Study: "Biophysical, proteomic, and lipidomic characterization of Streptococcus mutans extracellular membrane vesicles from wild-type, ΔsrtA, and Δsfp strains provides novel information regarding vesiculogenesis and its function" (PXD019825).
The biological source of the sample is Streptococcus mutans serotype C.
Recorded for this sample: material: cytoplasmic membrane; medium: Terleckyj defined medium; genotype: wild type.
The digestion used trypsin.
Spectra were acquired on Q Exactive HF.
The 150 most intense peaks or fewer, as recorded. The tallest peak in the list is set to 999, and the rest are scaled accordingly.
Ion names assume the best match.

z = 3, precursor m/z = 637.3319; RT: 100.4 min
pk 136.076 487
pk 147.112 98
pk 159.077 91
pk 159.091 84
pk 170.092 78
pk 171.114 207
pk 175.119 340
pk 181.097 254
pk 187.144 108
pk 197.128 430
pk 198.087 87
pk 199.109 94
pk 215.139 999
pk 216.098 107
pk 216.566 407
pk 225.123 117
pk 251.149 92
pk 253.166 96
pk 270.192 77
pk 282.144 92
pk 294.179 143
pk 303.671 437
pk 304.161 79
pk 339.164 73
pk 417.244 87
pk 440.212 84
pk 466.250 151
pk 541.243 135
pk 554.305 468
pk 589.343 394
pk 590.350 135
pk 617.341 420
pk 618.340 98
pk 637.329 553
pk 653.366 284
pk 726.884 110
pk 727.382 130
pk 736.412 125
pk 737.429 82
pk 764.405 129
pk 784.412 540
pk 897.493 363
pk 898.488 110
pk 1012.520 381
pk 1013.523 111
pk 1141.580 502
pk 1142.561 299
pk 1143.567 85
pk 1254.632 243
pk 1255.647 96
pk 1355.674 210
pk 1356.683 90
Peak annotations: 175.119 -> y1 +R; 304.161 -> y2 +E; 417.244 -> y3 +I; 554.305 -> y4 +H; 653.366 -> y5 +V; 784.412 -> y6 +M; 897.493 -> y7 +I; 1012.520 -> y8 +D; 1141.580 -> y9 +E; 1254.632 -> y10 +L; 1355.674 -> y11 +T; 726.884 -> y12^2 +P; 225.123 -> b2-H2O; 282.144 -> b3-H2O; 339.164 -> b4-H2O; 440.212 -> b5-H2O; 215.139 -> a2; 637.329 -> p^3; 159.077 -> int(GT); 171.114 -> int(IG); 181.097 -> int(TP-H2O); 198.087 -> int(GGT-H2O); 199.109 -> int(TP); 216.098 -> int(GGT); 251.149 -> int(HI); 727.382 -> y12^2 13C; 898.488 -> y7 13C; 1013.523 -> y8 13C; 1356.683 -> y11 13C
Call: EIGGTPTLEDIMVHIER, probability 0.90
PTMs: none
Elemental formula: C82H136N22O28S
Matched intensity: 60%
Cleavages seen: 12 of 16
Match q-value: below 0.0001
Observed mass: 1908.974 Da